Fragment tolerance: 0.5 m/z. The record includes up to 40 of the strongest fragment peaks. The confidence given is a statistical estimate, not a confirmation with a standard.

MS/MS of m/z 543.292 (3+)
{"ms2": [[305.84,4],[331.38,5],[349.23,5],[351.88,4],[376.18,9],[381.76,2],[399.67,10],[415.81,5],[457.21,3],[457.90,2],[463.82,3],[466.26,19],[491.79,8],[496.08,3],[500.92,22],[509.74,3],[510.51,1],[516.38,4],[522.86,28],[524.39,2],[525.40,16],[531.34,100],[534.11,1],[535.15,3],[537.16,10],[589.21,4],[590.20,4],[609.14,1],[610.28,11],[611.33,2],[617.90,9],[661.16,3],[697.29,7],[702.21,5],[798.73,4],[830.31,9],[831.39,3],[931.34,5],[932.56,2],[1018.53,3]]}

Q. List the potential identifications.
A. (tmt)-TEELQTSSM(ox)K(tmt)
Confidence in the match: 0.99

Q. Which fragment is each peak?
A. 349.23 [y4++]; 376.18 [y1]; 399.67 [y5++]; 415.81 [b5++]; 457.21 [b6-H2O++]; 463.82 [y6++]; 466.26 [b6++]; 500.92 [b7-H2O++]; 509.74 [b7++]; 537.16 [precursor-H2O+++]; 589.21 [b3]; 610.28 [y3]; 611.33 [y3 iso1]; 617.90 [b9-H2O++]; 697.29 [y4]; 702.21 [b4]; 830.31 [b5]; 831.39 [b5 iso1]; 931.34 [b6]; 1018.53 [b7]

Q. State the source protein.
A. Import motor subunit, mitochondrial (SSC1, P0CS90), residues 617 to 626.

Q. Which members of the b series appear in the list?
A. b3, b4, b5, b6 and b7.

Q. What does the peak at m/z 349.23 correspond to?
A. It is y4++ at m/z 349.23: the last 4 residues (SSMK), charge 2+.